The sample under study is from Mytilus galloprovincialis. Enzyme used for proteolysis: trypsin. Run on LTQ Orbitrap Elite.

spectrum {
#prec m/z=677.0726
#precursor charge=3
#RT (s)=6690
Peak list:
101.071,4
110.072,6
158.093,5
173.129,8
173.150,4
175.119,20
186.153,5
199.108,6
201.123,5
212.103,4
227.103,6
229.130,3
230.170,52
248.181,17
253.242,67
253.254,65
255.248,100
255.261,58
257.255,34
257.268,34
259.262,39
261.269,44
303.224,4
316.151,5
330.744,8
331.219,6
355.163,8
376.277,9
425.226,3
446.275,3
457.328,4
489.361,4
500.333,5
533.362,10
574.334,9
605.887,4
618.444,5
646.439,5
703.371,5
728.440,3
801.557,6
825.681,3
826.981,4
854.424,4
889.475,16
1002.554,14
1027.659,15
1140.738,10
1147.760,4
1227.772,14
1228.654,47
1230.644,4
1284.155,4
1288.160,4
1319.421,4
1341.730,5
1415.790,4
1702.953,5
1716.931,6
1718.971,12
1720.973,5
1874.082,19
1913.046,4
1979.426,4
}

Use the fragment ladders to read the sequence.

The precursor at m/z 677.0726 with charge 3+ has a neutral mass of 2028.196 Da.

y ions: C-terminus first, starting mass water plus a proton (19.018):
y1 175.119: +156.101 = R
y(n) 446.275: +271.156 = an unread stretch
y(n) 574.334: +128.059 = Q
y(n) 703.371: +129.037 = E
y(n) 889.475: +186.104 = possibly S + V
y(n) 1002.554: +113.079 = L/I
y(n) 1228.654: +226.100 = possibly E + P
y(n) 1341.730: +113.076 = L/I
Gap between the last y ion and the whole peptide (MH+): 687.47 = possibly K(+229.16) + T, after taking off the terminal +229.16

The b series goes from the N-terminus, and its starting value is a proton (1.007):
b1 331.219: +330.212 = T with the terminal +229.16
b3 801.557: +470.338 = possibly K(+229.16) + L/I
b5 1027.659: +226.102 = possibly E + P
b6 1140.738: +113.079 = L/I
b7 1227.772: +87.034 = S

Between the cleavages of b 331.219 and y 1341.730, by the precursor mass: 357.26 = K(+229.16)
Between the cleavages of b 1227.772 and y 703.371, by the precursor mass: 99.07 = V

Reading, N- to C-terminus: (+229.16)-TK(+229.16)L<gap 226.102>LSVEQ<gap 271.156>R (unresolved stretches are given as masses). Mass does not tell L from I, so L stands for either.

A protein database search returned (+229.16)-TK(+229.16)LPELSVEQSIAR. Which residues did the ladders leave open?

- PE: calculated 226.095, observed 226.102
- SIA: calculated 271.153, observed 271.156
Peptide mass: 2028.198 Da (calculated).

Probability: 0.99
Fragment annotation: tag ion = 230.170; y11 = 1228.654; y1 = 175.119; y8 = 889.475; b5 = 1027.659; b7 = 1227.772; y9 = 1002.554; b6 = 1140.738; y5 = 574.334; b3 = 801.557; b1 = 331.219; y6 = 703.371; y1-NH3 = 158.093; y12 = 1341.730; int SVE = 316.151; a1 = 303.224; imm Q = 101.071; b11-H2O 2+ = 826.981; b7-NH3 2+ = 605.887; y4 = 446.275; b9 2+ = 728.440; y2-NH3 = 229.130